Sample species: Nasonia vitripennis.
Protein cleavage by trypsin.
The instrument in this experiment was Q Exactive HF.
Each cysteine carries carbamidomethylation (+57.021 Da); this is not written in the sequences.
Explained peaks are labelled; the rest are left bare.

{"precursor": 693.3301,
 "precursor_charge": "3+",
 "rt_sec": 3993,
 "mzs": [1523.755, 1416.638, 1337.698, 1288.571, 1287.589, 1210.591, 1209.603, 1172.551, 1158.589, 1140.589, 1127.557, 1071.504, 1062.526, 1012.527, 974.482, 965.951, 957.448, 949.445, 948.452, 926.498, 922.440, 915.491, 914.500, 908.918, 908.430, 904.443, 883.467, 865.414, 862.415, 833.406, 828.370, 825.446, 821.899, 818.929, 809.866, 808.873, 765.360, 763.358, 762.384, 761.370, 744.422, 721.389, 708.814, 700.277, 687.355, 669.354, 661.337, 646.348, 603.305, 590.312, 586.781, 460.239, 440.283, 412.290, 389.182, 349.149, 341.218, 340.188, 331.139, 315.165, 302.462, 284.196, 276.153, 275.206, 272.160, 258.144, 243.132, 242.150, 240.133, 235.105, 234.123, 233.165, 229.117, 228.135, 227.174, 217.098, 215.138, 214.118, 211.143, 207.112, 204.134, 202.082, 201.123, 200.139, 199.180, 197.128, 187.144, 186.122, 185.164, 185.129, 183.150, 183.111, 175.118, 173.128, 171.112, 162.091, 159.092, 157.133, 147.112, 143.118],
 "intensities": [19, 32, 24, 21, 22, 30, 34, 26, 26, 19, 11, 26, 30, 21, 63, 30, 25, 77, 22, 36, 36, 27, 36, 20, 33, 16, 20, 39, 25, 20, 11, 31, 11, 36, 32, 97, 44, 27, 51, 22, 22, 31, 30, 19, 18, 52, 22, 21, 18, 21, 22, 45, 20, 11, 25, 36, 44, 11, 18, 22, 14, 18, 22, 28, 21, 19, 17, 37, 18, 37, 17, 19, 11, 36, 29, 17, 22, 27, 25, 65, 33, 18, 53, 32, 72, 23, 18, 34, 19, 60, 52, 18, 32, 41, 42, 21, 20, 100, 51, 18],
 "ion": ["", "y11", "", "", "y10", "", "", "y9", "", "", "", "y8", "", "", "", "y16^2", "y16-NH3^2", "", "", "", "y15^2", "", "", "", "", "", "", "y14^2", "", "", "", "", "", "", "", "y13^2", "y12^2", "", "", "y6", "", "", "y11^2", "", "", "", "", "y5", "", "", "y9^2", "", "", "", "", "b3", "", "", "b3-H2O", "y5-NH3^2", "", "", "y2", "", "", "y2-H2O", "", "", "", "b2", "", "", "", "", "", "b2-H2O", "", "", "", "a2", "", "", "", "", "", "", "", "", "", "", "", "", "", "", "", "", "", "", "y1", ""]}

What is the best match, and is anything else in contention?
FSNLSLEDTYFDRDVEK [high, 99%]
Looks chimeric with: AISPETSALFISVDEDEKK (3+, m/z 693.69): b2 185.13, b3 272.16, y2 275.21, y7 862.42, y8 949.45, y9 1062.53